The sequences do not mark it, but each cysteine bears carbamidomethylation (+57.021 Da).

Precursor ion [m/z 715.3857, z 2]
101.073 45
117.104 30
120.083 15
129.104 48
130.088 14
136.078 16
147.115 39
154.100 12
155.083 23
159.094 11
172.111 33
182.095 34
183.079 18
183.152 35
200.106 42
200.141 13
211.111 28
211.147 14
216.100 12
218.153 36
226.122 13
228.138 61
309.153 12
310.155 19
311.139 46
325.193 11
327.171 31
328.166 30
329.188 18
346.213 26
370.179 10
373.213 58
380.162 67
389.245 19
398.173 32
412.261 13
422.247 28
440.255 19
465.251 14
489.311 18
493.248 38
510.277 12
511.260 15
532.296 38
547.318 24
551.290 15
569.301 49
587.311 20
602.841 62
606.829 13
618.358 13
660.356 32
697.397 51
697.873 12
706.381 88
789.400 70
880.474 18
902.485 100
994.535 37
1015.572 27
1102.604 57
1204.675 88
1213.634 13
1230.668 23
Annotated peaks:
147.115  y1
218.153  y2
346.213  y3
532.296  y4
660.356  y5
789.400  y6
902.485  y7
1015.572  y8
1102.604  y9
1230.668  y10
200.106  b2
328.166  b3
129.104  y1-H2O
130.088  y1-NH3
200.141  y2-H2O
329.188  y3-NH3
1213.634  y10-NH3
606.829  y10-H2O 2+
182.095  b2-H2O
183.079  b2-NH3
310.155  b3-H2O
311.139  b3-NH3
398.173  b4-NH3
510.277  b5-H2O
511.260  b5-NH3
101.073  a1
172.111  a2
706.381  p-H2O 2+
216.100  QS internal
159.094  imm(W)
Putative peptide: QAQSLLEQWQAK
Confidence: very high, 99%
Modified residues: none
Chemical formula: C63H100N18O20
Monoisotopic mass: 1428.7361 Da
Matched intensity: 51%
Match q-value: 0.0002
Source protein: Chromosome partition protein Smc (smc, A0A2X0QQ28)
Protein's organism: Brochothrix thermosphacta
Observed mass: 1428.757 Da
Order taken from the database: Q1-A2

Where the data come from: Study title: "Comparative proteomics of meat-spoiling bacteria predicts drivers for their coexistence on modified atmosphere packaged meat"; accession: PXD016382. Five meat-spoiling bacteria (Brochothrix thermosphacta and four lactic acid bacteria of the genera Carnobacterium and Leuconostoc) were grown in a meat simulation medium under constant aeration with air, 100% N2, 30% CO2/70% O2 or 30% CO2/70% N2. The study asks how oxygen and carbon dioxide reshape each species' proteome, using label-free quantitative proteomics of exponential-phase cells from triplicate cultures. Experimental condition: material: bacterial cells; medium: meat simulation medium; time: exponential growth phase. Digestion enzyme: trypsin. Run on Q Exactive HF-X, fragmented with HCD.